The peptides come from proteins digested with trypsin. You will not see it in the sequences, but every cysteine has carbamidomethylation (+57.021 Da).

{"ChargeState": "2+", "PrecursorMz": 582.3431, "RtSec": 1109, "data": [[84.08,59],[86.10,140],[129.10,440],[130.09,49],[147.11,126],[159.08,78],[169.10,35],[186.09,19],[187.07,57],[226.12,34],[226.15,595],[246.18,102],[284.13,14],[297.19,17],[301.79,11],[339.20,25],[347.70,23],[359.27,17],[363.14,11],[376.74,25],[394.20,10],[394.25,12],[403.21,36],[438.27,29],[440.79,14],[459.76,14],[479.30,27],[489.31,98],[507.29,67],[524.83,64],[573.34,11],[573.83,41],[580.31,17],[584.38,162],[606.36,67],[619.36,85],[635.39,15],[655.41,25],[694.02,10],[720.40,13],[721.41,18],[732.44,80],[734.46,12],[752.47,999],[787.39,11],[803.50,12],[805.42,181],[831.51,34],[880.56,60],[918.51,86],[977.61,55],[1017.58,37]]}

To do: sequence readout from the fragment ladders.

Precursor m/z 582.3431, charge 2+, neutral mass 1162.672 Da.

From a start of water plus a proton (19.018), the y ions read from the C-terminal end:
y1 147.11: +128.09 = K
y2 246.18: +99.07 = V
y3 359.27: +113.09 = L/I
y5 584.38: +225.11 = a gap that may be P + Q (this step gives no order)
y6 655.41: +71.03 = A
y7 752.47: +97.06 = P
y8 880.56: +128.09 = K
y9 977.61: +97.05 = P
The last y ion falls 186.07 short of MH+, which corresponds to a gap that may be W, or A + D, or E + G (this step gives no order)

b series from the N-terminal end, starting value H+ (1.007):
b 187.07: +186.06 = a gap that may be W, or A + D, or E + G (this step gives no order)
b 284.13: +97.06 = P
b 580.31: +296.18 = an open gap
b 805.42: +225.11 = a gap that may be P + Q (this step gives no order)
b 918.51: +113.09 = L/I
b 1017.58: +99.07 = V
Whole peptide (MH+, less water) minus the last b ion: 128.09 = K

These singly charged ions give only part of the sequence: [186.06]PKPA[225.11]LVK. Any L could be I.

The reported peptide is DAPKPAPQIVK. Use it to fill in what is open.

186.06: DA, 186.064 by calculation
225.11: PQ, 225.111 by calculation
The whole peptide comes to 1162.671 Da, against 1162.672 measured.

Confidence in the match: very strong, 99%
Peak labels: 84.08 = immonium K-NH3, 86.10 = immonium L/I, 129.10 = y1-H2O, 130.09 = y1-NH3, 147.11 = y1, 159.08 = a2, 169.10 = internal AP, 187.07 = b2, 226.12 = internal PQ, 226.15 = internal PK, 246.18 = y2, 284.13 = b3, 297.19 = internal APK, 339.20 = internal PQI, 359.27 = y3, 376.74 = y7++, 403.21 = b8++, 438.27 = internal PQIV, 440.79 = y8++, 459.76 = b9++, 489.31 = y9++, 507.29 = internal PAPQI, 524.83 = y10++, 573.34 = precursor-H2O++, 573.83 = precursor-NH3++, 580.31 = b6, 584.38 = y5, 606.36 = internal PAPQIV, 619.36 = internal PKPAPQ, 655.41 = y6, 752.47 = y7, 805.42 = b8, 880.56 = y8, 918.51 = b9, 977.61 = y9, 1017.58 = b10